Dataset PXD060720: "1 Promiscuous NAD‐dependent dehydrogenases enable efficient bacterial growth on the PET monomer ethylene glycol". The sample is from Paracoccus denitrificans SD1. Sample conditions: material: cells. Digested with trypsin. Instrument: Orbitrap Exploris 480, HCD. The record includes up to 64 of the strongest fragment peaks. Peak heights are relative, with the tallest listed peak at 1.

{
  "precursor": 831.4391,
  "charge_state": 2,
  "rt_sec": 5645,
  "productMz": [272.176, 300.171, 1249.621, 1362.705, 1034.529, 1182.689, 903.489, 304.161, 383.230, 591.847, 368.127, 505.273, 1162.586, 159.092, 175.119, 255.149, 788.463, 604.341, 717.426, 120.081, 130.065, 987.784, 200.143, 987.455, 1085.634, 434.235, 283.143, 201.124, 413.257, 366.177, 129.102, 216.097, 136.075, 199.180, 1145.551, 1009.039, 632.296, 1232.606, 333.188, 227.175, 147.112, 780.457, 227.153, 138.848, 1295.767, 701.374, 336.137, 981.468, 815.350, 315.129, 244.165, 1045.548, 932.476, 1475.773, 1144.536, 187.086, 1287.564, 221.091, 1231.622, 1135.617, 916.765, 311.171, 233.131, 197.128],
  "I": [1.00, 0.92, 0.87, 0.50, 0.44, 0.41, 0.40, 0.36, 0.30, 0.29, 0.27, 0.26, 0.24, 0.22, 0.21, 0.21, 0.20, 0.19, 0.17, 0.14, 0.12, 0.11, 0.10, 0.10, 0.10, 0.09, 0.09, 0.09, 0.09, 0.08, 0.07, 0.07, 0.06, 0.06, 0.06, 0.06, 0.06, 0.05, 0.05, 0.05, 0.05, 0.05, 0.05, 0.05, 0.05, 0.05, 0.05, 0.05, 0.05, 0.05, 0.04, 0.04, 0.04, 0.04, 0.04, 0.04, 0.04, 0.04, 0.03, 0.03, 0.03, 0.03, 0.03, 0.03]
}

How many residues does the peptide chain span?
15 residues.

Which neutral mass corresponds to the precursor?
The neutral mass is 1660.864 Da, from (m/z − 1.00728) × 2.

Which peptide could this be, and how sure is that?
WLISQMDALVATSAR - 99%

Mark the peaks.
[(159.092, "Imm-W"), (175.119, "y1+"), (199.180, "int. LI-CO"), (201.124, "int. IS"), (216.097, "int. SQ"), (227.175, "int. LI"), (272.176, "a2+"), (300.171, "b2+"), (333.188, "y3+"), (413.257, "b3+"), (434.235, "y4+"), (505.273, "y5+"), (604.341, "y6+"), (717.426, "y7+"), (788.463, "y8+"), (903.489, "y9+"), (1034.529, "y10+"), (1145.551, "y11-NH3+"), (1162.586, "y11+"), (1249.621, "y12+"), (1362.705, "y13+")]

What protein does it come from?
Glycosyl transferase, group 1 (Pden_2773, A1B5R3), residues 110 to 124.

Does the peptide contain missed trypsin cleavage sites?
It has none.